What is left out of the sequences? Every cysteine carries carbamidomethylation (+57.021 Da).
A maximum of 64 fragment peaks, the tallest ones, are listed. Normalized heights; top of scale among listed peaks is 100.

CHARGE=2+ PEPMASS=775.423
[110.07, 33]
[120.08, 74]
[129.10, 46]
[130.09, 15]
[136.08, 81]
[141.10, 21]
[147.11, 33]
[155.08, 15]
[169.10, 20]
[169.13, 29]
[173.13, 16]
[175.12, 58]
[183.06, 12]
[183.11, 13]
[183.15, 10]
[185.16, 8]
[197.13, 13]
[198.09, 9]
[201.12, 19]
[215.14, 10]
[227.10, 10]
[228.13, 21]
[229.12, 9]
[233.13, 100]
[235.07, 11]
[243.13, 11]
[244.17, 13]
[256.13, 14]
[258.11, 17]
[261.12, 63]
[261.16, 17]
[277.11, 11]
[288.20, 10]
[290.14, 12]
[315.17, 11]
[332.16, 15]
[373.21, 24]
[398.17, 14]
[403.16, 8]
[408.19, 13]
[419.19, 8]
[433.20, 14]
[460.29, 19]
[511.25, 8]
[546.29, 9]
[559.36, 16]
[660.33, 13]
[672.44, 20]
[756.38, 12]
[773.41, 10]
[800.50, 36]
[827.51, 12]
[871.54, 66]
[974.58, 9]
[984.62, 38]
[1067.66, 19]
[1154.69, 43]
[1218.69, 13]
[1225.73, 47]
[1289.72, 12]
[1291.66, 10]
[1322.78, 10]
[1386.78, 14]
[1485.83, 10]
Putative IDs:
1. YPASM(+15.99)LAQLVTAIR: 99%
Share of listed intensity explained: 57%
Bonds covered: 12 of 13
Peak assignments:
[110.07, 33] <unknown>
[120.08, 74] <unknown>
[129.10, 46] <unknown>
[130.09, 15] <unknown>
[136.08, 81] <imm(Y)>
[141.10, 21] <int(PA-CO)>
[147.11, 33] <unknown>
[155.08, 15] <unknown>
[169.10, 20] <int(PA)>
[169.13, 29] <unknown>
[173.13, 16] <int(VT-CO)>
[175.12, 58] <y1>
[183.06, 12] <unknown>
[183.11, 13] <int(VT-H2O)>
[183.15, 10] <unknown>
[185.16, 8] <unknown>
[197.13, 13] <unknown>
[198.09, 9] <unknown>
[201.12, 19] <int(VT)>
[215.14, 10] <unknown>
[227.10, 10] <unknown>
[228.13, 21] <unknown>
[229.12, 9] <unknown>
[233.13, 100] <a2>
[235.07, 11] <int(SM(+15.99))>
[243.13, 11] <unknown>
[244.17, 13] <unknown>
[256.13, 14] <int(PAS)>
[258.11, 17] <unknown>
[261.12, 63] <b2>
[261.16, 17] <unknown>
[277.11, 11] <unknown>
[288.20, 10] <y2>
[290.14, 12] <unknown>
[315.17, 11] <unknown>
[332.16, 15] <b3>
[373.21, 24] <unknown>
[398.17, 14] <unknown>
[403.16, 8] <unknown>
[408.19, 13] <unknown>
[419.19, 8] <b4>
[433.20, 14] <unknown>
[460.29, 19] <y4>
[511.25, 8] <unknown>
[546.29, 9] <unknown>
[559.36, 16] <y5>
[660.33, 13] <unknown>
[672.44, 20] <y6>
[756.38, 12] <unknown>
[773.41, 10] <unknown>
[800.50, 36] <y7>
[827.51, 12] <unknown>
[871.54, 66] <y8>
[974.58, 9] <unknown>
[984.62, 38] <y9>
[1067.66, 19] <y10-CH4SO>
[1154.69, 43] <y11-CH4SO>
[1218.69, 13] <y11>
[1225.73, 47] <y12-CH4SO>
[1289.72, 12] <y12>
[1291.66, 10] <unknown>
[1322.78, 10] <y13-CH4SO>
[1386.78, 14] <y13>
[1485.83, 10] <unknown>

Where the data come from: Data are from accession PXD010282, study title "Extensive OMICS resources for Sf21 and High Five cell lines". The study covers Spodoptera frugiperda and Trichoplusia ni. The peptides come from proteins digested with trypsin. Fragment m/z values are singly charged equivalents where a charge could be assigned, and as recorded otherwise.